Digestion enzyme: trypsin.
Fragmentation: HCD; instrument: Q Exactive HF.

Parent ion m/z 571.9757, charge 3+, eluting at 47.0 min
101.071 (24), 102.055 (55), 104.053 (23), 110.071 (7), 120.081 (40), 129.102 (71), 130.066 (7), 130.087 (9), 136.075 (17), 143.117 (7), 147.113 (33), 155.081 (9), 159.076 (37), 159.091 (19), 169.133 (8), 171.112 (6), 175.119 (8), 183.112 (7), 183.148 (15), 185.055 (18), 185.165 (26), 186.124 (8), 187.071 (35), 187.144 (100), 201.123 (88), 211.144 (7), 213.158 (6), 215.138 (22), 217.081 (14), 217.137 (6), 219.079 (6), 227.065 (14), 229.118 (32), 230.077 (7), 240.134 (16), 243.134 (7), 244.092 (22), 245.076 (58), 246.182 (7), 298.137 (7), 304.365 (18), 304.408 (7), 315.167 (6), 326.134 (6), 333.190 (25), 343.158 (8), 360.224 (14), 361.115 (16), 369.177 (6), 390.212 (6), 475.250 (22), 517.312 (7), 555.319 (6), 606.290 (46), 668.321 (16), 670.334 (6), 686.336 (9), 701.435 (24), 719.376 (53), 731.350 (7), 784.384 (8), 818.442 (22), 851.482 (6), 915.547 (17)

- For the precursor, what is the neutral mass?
  Using (m/z − 1.00728) × 3, the mass is 1712.905 Da.

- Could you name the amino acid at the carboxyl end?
  Lysine (K).

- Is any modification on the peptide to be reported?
  None to report.

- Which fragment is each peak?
  147.113	y1
246.182	y2
360.224	y3
475.250	y4
606.290	y5
719.376	y6
818.442	y7
215.138	b2
686.336	b7
129.102	y1-H2O
130.087	y1-NH3
668.321	b7-H2O
187.144	a2
343.158	internal GVEG
361.115	internal MDN
102.055	E immonium
104.053	M immonium

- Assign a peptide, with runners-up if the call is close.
  #1 TIEGVEGPLVIMDNVK, 0.99

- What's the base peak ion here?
  The peak at m/z 187.144 comes from a2, that is, the first 2 residues (TI), charge 1+, minus CO.

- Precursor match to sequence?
  By calculation the m/z is 571.9746, which means an error of +2.0 ppm.